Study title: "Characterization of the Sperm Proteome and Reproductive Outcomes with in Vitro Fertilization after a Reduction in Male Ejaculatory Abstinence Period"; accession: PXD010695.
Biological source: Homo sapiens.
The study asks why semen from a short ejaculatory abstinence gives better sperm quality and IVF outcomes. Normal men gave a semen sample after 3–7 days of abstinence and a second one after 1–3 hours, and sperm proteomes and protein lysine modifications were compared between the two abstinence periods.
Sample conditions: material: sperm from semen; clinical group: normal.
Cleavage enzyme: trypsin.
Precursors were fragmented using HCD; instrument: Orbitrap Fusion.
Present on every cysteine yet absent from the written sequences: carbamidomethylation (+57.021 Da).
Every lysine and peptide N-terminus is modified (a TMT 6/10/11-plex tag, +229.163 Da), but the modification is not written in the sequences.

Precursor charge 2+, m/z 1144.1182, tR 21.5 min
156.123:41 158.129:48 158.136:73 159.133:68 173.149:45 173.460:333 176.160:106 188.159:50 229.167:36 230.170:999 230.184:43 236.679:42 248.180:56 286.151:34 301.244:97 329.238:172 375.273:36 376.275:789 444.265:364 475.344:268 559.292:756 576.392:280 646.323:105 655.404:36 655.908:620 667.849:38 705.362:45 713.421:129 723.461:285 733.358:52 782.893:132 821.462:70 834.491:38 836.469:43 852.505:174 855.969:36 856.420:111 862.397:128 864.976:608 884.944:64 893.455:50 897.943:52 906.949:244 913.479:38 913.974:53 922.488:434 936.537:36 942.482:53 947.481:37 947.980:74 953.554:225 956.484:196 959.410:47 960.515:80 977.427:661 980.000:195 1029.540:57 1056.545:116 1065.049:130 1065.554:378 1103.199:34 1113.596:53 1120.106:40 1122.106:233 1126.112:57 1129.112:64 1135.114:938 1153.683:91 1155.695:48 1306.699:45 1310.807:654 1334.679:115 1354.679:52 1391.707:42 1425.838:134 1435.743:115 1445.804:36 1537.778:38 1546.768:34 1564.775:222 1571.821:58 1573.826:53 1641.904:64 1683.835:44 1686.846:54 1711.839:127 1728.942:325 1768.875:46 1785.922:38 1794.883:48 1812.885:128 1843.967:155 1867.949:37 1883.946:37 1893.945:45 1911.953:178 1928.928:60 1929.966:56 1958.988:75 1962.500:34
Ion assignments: 376.275 -> y1 +K, 475.344 -> y2 +V, 576.392 -> y3 +T, 723.461 -> y4 +F, 852.505 -> y5 +E, 953.554 -> y6 +T, 1310.807 -> y7 +K, 655.908 -> y7(2+), 1425.838 -> y8 +D, 713.421 -> y8(2+), 1641.904 -> y10 +SE, 821.462 -> y10(2+), 1728.942 -> y11 +S, 864.976 -> y11(2+), 1843.967 -> y12 +D, 922.488 -> y12(2+), 1958.988 -> y13 +D, 980.000 -> y13(2+), 329.238 -> b1 +V, 444.265 -> b2 +D, 559.292 -> b3 +D, 646.323 -> b4 +S, 733.358 -> b5 +S, 862.397 -> b6 +E, 977.427 -> b7 +D, 1334.679 -> b8 +K, 667.849 -> b8(2+), 1435.743 -> b9 +T, 1564.775 -> b10 +E, 782.893 -> b10(2+), 1711.839 -> b11 +F, 856.420 -> b11(2+), 1812.885 -> b12 +T, 906.949 -> b12(2+), 1911.953 -> b13 +V, 956.484 -> b13(2+), 834.491 -> y5-18, 855.969 -> y11-18(2+), 913.479 -> y12-18(2+), 913.974 -> y12-17(2+), 959.410 -> b7-18, 1546.768 -> b10-18, 1794.883 -> b12-18, 897.943 -> b12-18(2+), 1893.945 -> b13-18, 947.481 -> b13-18(2+), 301.244 -> a1, 705.362 -> a5, 1135.114 -> parent-18(2+), 230.170 -> whole tag, 947.980 -> b13-18(2+) iso1
Ranking:
  VDDSSEDKTEFTVK | 99%
Modifications: only the fixed ones | Calculated mass: 2286.2200 Da | Precursor error: +0.8 ppm | Explained intensity: 78% | Bond coverage: 13 of 13 | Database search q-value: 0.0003 | Protein match: Alanine--tRNA ligase, cytoplasmic (AARS1, P49588) | Organism: Homo sapiens | Measured neutral mass: 2286.222 Da | Residues the ladder does not order: none